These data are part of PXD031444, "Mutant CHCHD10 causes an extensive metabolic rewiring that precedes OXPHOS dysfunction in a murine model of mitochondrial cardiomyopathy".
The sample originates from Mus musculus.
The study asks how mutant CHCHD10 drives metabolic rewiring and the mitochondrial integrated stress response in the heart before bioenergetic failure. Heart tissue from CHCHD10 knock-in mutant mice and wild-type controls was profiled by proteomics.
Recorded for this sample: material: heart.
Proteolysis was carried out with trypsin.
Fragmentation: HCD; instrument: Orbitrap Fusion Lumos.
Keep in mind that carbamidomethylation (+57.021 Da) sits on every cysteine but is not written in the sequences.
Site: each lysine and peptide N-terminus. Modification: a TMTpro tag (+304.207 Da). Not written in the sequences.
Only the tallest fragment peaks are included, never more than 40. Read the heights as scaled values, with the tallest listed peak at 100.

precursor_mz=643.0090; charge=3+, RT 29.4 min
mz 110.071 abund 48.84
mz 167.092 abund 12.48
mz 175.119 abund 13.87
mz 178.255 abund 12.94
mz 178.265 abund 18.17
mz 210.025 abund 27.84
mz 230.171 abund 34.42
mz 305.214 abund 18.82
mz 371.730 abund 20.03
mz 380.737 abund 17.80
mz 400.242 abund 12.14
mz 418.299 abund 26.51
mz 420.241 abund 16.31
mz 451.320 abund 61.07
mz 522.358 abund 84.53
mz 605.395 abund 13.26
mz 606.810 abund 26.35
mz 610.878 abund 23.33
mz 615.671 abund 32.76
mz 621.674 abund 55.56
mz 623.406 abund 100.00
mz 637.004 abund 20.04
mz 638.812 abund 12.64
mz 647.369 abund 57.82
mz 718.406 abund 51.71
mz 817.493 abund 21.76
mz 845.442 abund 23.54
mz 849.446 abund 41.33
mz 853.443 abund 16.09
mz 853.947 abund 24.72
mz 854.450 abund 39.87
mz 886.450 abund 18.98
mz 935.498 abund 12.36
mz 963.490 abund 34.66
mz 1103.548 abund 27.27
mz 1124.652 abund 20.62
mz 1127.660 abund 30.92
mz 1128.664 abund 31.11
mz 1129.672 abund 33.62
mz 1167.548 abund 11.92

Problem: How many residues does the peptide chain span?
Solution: Peptide length = 12 residues.

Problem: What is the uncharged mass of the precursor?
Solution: Take the m/z, subtract 1.00728, multiply what remains by 3, and you get 1926.005 Da.

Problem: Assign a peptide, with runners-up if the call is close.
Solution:
1. INDAMNM(ox)GHTAK: 0.99

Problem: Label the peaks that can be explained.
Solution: 110.071 (H immonium); 305.214 (tag ion); 371.730 (y4-H2O^2); 380.737 (y4^2); 400.242 (y5-H2O^2); 418.299 (b1); 451.320 (y1); 522.358 (y2); 605.395 (y3-H2O); 621.674 (precursor-CH4SO^3); 623.406 (y3); 637.004 (precursor-H2O^3); 647.369 (b3); 718.406 (b4); 817.493 (y5); 849.446 (b5); 935.498 (a6); 963.490 (b6); 1103.548 (b8-CH4SO); 1167.548 (b8)

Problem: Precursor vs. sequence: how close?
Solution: Using the theoretical m/z of 643.0056, one obtains an error of +5.4 ppm.